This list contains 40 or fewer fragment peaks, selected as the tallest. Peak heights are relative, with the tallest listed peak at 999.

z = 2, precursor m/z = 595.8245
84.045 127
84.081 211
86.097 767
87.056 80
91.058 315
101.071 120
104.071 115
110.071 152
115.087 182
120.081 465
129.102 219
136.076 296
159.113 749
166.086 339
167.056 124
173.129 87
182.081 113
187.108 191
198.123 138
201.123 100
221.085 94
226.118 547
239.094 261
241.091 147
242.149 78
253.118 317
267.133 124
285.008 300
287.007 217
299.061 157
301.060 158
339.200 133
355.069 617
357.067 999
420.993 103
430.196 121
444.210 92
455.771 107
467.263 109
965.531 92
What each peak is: 166.086 [y1 +F], 253.118 [y2 +S], 965.531 [y8], 226.118 [b2 +PQ], 339.200 [b3 +I], 467.263 [b4 +Q], 198.123 [a2], 84.045 [Imm-E-H2O], 84.081 [Imm-K-NH3], 86.097 [Imm-L/I], 101.071 [Imm-Q], 120.081 [Imm-F]
Top hit: PQIQKTEISF (99%)
PTMs: none
Elemental formula: C54H87N13O17
Theoretical neutral mass: 1189.6343 Da
Error: +0.1 ppm
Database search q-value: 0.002
From protein: Sodium/potassium-transporting ATPase subunit beta-1 (ATP1B1, P05026)
Location: 81-90
Residues the ladder does not order: P1-Q2, K5-I8

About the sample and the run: The sample was taken from Homo sapiens. Recorded for this sample: material: kidney tumour tissue; clinical group: renal cell carcinoma; extract: HLA class I immunopeptides (W6/32 immunoprecipitation); fraction: 3. These are peptides measured without any protease digest. Spectra were acquired on Q Exactive HF.